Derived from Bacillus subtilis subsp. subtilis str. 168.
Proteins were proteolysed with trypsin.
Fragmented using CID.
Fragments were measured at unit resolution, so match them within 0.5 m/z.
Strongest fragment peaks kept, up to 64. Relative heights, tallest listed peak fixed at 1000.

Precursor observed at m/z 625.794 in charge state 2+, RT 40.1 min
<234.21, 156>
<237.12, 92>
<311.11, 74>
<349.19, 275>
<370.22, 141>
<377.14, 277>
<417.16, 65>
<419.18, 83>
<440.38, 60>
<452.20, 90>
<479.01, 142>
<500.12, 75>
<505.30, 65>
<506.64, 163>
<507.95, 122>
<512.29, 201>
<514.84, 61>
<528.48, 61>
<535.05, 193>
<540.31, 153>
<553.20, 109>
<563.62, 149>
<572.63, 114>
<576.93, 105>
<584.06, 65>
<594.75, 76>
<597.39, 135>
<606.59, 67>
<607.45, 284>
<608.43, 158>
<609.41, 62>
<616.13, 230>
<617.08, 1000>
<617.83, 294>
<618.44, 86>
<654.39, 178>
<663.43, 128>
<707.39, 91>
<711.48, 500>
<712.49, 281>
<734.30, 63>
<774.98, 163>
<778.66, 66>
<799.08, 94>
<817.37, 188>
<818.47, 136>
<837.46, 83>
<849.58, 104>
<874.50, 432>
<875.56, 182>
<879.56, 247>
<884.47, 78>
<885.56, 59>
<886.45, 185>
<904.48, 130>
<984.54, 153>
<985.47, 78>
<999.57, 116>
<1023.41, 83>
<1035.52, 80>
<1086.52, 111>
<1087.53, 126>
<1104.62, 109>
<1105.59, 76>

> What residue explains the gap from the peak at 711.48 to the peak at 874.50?
The gap is 163.02, which matches tyrosine (Y), residue mass 163.06.

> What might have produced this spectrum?
[-17.0265]-QAGHYNYSLSK
How sure: 0.99

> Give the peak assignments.
m/z 617.08: precursor-H2O^2
m/z 711.48: y6
m/z 874.50: y7
m/z 712.49: y6 13C
m/z 377.14: b4
m/z 349.19: a4
m/z 512.29: a5
m/z 535.05: y9^2
m/z 817.37: b7
m/z 886.45: b8-H2O
m/z 875.56: y7 13C
m/z 654.39: b6
m/z 234.21: y2
m/z 540.31: b5
m/z 597.39: y5
m/z 904.48: b8
m/z 1087.53: b10-NH3
m/z 999.57: b9-H2O
m/z 1086.52: b10-H2O
m/z 1104.62: b10
m/z 1105.59: b10 13C

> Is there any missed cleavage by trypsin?
None present.

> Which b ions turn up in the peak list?
b4, b5, b6, b7, b8 and b10.

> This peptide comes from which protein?
DNA-binding transcriptional activator AdeR (adeR, P71073), residues 337 to 347.

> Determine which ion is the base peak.
That peak, m/z 617.08, is precursor-H2O^2: the whole peptide after loss of water.